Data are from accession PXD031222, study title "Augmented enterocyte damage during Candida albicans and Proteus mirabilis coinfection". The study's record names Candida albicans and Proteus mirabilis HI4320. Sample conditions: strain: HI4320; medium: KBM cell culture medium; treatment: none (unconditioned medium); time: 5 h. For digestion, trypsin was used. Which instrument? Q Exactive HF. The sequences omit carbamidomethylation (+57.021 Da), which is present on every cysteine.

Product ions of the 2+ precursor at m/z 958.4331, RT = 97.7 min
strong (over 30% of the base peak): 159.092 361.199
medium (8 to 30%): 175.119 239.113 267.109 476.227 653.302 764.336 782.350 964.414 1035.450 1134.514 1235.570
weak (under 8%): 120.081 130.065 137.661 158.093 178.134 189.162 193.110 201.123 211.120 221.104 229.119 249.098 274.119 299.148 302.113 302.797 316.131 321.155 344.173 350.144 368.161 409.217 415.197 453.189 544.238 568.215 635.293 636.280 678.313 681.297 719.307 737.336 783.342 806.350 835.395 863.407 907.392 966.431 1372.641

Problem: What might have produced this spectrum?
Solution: IDWEHTVAGTSGADDWR
Match probability: 99%
Lower-ranked matches: none found

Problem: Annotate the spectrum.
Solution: 158.09 [y1-NH3], 159.09 [imm. W], 175.12 [y1], 201.12 [a2], 211.12 [int(HT-CO)], 221.10 [int(HT-H2O)], 229.12 [b2], 239.11 [int(HT)], 249.10 [int(EH-H2O)], 267.11 [int(EH)], 274.12 [int(DW-CO)], 302.11 [int(DW)], 316.13 [int(WE)], 344.17 [y2-NH3], 361.20 [y2], 409.22 [int(HTVA)], 415.20 [b3], 453.19 [int(WEH)], 476.23 [y3], 544.24 [b4], 568.22 [int(DWEH)], 653.30 [a5], 678.31 [y13-NH3 2+], 681.30 [b5], 719.31 [y6], 764.34 [b6-H2O], 782.35 [b6], 806.35 [y7], 863.41 [b7-H2O], 907.39 [y8], 964.41 [y9], 1035.45 [y10], 1134.51 [y11], 1235.57 [y12], 1372.64 [y13]

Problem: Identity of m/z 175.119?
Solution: m/z 175.119 corresponds to y1, i.e. the last residue (R), charge 1+.

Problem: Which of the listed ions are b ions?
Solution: b2, b3, b4, b5 and b6.

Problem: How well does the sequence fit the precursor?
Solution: Expected m/z 958.4321; deviation +1.0 ppm.